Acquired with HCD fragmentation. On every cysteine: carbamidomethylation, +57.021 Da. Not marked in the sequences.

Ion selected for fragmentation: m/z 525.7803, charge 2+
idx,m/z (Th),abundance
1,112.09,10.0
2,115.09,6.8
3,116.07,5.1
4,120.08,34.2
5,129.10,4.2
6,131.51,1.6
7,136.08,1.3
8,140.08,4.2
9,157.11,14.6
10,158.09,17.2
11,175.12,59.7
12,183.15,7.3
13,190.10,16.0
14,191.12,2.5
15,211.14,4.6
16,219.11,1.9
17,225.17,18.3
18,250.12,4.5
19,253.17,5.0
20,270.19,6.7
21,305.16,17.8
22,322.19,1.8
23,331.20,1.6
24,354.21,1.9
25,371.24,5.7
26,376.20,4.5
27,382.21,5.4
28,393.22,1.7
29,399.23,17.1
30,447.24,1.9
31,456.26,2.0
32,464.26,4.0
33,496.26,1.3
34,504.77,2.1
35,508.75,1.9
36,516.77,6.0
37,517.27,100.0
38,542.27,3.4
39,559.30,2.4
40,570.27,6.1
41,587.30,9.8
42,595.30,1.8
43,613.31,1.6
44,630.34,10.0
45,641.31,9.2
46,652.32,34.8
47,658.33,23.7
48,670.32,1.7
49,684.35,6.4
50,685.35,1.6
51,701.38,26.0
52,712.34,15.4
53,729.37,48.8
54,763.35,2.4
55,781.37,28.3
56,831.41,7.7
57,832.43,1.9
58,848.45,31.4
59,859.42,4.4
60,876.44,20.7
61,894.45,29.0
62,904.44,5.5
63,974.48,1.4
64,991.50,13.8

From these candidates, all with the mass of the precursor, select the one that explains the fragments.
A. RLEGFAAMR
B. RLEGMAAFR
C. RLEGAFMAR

Candidate B: RLEGMAAFR.

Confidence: almost certain
Ion assignments: 112.09: R-NH3 immonium, 120.08: F immonium, 157.11: y1-H2O, 158.09: y1-NH3, 175.12: y1, 191.12: AF-CO internal, 219.11: AF internal, 253.17: b2-NH3, 270.19: b2, 305.16: y2-NH3, 322.19: y2, 371.24: a3, 376.20: y3-NH3, 382.21: b3-NH3, 393.22: y3, 399.23: b3, 447.24: y4-NH3, 456.26: b4, 464.26: y4, 516.77: precursor-H2O++, 517.27: precursor-NH3++, 559.30: a5, 570.27: b5-NH3, 587.30: b5, 595.30: y5, 630.34: a6, 641.31: b6-NH3, 652.32: y6, 658.33: b6, 701.38: a7, 712.34: b7-NH3, 729.37: b7, 763.35: y7-H2O, 781.37: y7, 848.45: a8, 859.42: b8-NH3, 876.44: b8, 894.45: y8